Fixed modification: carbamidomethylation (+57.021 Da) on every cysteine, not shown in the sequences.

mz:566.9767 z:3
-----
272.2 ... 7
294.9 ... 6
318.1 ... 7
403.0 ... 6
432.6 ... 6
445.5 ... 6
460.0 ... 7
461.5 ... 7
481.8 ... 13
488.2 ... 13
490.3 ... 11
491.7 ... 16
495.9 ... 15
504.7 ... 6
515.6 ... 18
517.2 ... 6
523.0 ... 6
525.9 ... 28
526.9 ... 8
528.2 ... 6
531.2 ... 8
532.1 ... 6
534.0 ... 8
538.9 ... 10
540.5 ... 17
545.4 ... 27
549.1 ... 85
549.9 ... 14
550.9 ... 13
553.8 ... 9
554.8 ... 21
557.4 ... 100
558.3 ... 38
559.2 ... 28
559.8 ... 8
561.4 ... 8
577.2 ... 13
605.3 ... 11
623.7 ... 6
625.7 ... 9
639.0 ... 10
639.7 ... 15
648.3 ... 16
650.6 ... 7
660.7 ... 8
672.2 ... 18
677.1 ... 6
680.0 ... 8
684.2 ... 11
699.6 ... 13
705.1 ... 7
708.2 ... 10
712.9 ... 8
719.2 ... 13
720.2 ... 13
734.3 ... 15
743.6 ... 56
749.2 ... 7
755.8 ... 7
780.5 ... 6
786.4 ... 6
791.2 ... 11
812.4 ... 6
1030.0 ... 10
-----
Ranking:
1) NVAPWVLTVAASSIDR | 0.99
Mods: none | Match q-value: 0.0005 | Source protein: Subtilisin-like protease SBT1.7 (KP509_16G007400, A0A8T2SYH5) | Protein positions: 332-347 | Taxon: Ceratopteris richardii | Neutral mass: 1697.908 Da
Explained peaks: y3 (403.0); y4 (490.3); y5 (577.2); y6 (648.3); y7 (719.2); y13^2 (708.2); y14^2 (743.6); b7 (780.5); b12^2 (605.3); y11-H2O^2 (557.4); b9-H2O^2 (481.8)

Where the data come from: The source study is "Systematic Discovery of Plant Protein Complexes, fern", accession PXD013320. The sample was sourced from Ceratopteris richardii. Sample details: run type: fraction series; material: frond extract; extract: native extract, size exclusion chromatography. enzyme=trypsin. Run on Orbitrap Fusion. MS2 resolution: low (0.5 m/z tolerance).